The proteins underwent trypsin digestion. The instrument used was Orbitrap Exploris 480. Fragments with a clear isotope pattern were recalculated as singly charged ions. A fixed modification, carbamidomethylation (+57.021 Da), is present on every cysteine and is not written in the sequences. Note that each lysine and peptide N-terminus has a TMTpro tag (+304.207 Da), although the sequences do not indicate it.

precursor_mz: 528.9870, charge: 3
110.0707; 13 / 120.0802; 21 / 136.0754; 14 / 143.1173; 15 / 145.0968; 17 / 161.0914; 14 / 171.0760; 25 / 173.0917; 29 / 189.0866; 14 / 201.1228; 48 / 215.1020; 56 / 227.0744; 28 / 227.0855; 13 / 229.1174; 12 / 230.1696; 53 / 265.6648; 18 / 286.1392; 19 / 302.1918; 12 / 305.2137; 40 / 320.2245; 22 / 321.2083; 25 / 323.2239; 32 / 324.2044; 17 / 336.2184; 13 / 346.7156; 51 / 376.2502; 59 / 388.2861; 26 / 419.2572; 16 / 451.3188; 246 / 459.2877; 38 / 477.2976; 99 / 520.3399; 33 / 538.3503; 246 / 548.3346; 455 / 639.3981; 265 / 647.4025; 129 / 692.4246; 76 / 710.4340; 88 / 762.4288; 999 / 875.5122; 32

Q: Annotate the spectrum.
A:
451.3188  y(1)+
538.3503  y(2)+
639.3981  y(3)+
710.4340  y(4)+
376.2502  b(1)+
477.2976  b(2)+
548.3346  b(3)+
647.4025  b(4)+
762.4288  b(5)+
875.5122  b(6)+
692.4246  y(4)-H2O+
346.7156  y(4)-H2O++
459.2877  b(2)-H2O+
520.3399  a(3)+
145.0968  internal TA-CO
161.0914  internal TS-CO
171.0760  internal TS-H2O
173.0917  internal TA
189.0866  internal TS
201.1228  internal DI-CO
215.1020  internal VD
229.1174  internal DI
286.1392  internal AVD
305.2137  whole tag

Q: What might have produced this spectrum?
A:
* ATAVDIATSK: firm, 99%

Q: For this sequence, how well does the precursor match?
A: The calculated m/z comes out at 528.9866, for an error of +0.8 ppm.

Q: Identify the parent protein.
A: Heat shock 70 kDa protein 12A (Hspa12a, A0A8I6A691), residues 671 to 680.

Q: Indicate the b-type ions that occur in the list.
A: b1, b2, b3, b4, b5 and b6.

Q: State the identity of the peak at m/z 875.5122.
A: The m/z 875.5122 peak is b(6)+, meaning the first 6 residues (ATAVDI), charge 1+.